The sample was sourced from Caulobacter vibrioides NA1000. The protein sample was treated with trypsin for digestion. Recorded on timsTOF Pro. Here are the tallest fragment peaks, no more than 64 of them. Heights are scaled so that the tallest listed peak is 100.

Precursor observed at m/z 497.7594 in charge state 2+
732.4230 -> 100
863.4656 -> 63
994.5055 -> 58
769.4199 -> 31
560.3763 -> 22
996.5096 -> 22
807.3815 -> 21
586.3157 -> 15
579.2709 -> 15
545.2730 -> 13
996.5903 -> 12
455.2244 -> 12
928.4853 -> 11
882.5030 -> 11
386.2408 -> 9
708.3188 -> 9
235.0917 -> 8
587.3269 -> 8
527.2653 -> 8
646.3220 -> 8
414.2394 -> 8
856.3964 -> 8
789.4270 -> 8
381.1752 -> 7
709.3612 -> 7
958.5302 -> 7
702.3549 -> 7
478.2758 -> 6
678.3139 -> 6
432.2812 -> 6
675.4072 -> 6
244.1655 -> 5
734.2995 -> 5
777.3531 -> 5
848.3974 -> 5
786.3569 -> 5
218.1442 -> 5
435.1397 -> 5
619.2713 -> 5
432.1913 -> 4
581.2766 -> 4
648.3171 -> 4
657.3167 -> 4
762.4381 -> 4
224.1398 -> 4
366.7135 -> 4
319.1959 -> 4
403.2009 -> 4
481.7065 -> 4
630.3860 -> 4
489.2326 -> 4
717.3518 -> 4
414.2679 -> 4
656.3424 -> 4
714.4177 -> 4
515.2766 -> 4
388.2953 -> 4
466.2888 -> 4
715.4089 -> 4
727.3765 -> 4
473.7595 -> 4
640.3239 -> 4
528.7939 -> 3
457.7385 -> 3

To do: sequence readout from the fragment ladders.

Precursor at m/z 497.7594 and 2+, hence neutral mass 993.504 Da.

y series, C-terminal residue first, counted from water plus a proton (19.018):
y ion 319.1959: +300.1781 = an open gap
y ion 432.2812: +113.0853 = L/I
y ion 560.3763: +128.0951 = K
y ion 675.4072: +115.0309 = D
y ion 732.4230: +57.0158 = G
y ion 863.4656: +131.0426 = M
Step from the last y ion to MH+: 131.05 = M

b series, N-terminal end first, starting from the mass of a proton (1.007):
b ion 435.1397: +434.1324 = an open gap
b ion 777.3531: +342.2134 = an open gap
b ion 848.3974: +71.0443 = A
MH+ less water exceeds the last b ion by 128.10, corresponding to K

Between the cleavages of b 777.3531 and y 319.1959, by the precursor mass: 101.03 = T

Matched peptide: MMGDKITAK. Calculated mass: 993.499 Da. Note that the steps do not separate L from I.

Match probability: 0.99
Explained peaks: 235.0917: a2, 319.1959: y3, 366.7135: y7^2+, 414.2679: y4-18, 432.1913: internal MGDK, 432.2812: y4, 435.1397: b4, 560.3763: y5, 675.4072: y6, 714.4177: y7-18, 715.4089: y7-17, 732.4230: y7, 777.3531: b7, 848.3974: b8, 863.4656: y8, 994.5055: precursor